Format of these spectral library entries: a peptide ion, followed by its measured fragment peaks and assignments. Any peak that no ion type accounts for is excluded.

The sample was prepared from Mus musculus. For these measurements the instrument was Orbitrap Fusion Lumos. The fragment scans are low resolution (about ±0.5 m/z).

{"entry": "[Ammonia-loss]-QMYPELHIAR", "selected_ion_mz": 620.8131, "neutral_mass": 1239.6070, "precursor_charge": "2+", "Mz": [136.08,157.05,175.17,243.03,246.12,305.26,359.24,418.17,496.24,497.26,609.35,738.28,835.40,836.36], "rel": [100,51,61,19,26,18,16,26,46,16,43,28,51,22], "ion": ["immonium Y","y1-H2O","y1","b2","y2","y5++","y3","y7++","y4","y4 isotope","y5","y6","y7","y7 isotope"]}
Confidence: 99%